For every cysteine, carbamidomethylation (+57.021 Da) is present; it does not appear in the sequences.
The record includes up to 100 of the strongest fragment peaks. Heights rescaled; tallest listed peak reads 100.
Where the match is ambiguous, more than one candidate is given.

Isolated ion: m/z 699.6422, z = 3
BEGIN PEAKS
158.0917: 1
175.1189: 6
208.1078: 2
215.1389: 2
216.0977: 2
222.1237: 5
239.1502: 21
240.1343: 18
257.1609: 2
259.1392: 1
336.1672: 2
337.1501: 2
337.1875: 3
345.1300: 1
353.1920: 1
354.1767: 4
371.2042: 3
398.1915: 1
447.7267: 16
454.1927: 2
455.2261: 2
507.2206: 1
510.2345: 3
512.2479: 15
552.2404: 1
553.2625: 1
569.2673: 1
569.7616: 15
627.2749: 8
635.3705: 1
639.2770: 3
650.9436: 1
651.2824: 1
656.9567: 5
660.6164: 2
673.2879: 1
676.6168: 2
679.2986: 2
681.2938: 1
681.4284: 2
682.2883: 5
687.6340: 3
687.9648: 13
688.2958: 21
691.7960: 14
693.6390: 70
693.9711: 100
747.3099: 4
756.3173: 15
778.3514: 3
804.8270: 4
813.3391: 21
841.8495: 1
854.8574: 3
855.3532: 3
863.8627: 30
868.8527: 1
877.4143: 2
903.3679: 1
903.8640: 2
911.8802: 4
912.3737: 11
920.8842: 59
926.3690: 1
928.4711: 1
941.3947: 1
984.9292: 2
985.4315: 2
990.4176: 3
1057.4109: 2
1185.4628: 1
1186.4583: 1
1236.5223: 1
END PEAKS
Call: QKNTNEEDDEVREAM[+31.9898]TR
Confidence: 85%
Competing matches: another sequence or form (prob. 15%)
Modified residues: dioxidation on M15
Calculated mass: 2095.9076 Da
Precursor mass error: -1.4 ppm
Share of listed intensity explained: 85%
Bond coverage: 14 of 16
Taxon: Homo sapiens
Order not shown by the fragments: A14-T16
Peak identities:
- y1-NH3, 158.0917
- y1, 175.1189
- internal NT, 216.0977
- b2-H2O, 239.1502
- b2-NH3, 240.1343
- b2, 257.1609
- y2-NH3, 259.1392
- b3-H2O, 353.1920
- b3-NH3, 354.1767
- b3, 371.2042
- y6^2, 398.1915
- y7^2, 447.7267
- b4-NH3, 455.2261
- y4, 510.2345
- y8^2, 512.2479
- b5-NH3, 569.2673
- y9^2, 569.7616
- y10^2, 627.2749
- y5, 639.2770
- y16^3, 656.9567
- y11^2, 691.7960
- precursor-H2O^3, 693.6390
- precursor-NH3^3, 693.9711
- y12-H2O^2, 747.3099
- y12^2, 756.3173
- y6-NH3, 778.3514
- y13-NH3^2, 804.8270
- y13^2, 813.3391
- y14-H2O^2, 854.8574
- y14-NH3^2, 855.3532
- y14^2, 863.8627
- y7-NH3, 877.4143
- y15-H2O^2, 911.8802
- y15-NH3^2, 912.3737
- y15^2, 920.8842
- b8-H2O, 941.3947
- y16^2, 984.9292
- y16^2 isotope, 985.4315
- b9-NH3, 1057.4109
- b10-H2O, 1185.4628
- b10-NH3, 1186.4583
- y10-NH3, 1236.5223

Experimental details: Sample species: Homo sapiens. Sample conditions: material: purified recombinant MRN complex with ATM and DNA; strain: Expi293F (expression host); treatment: BS3 crosslinking with 80 bp dsDNA, ATP and ATM; extract: in-gel trypsin digest. The sample was digested using trypsin. What were the spectra measured on? Orbitrap Exploris 480. Charge deconvolution was applied to those fragments whose charge was readable.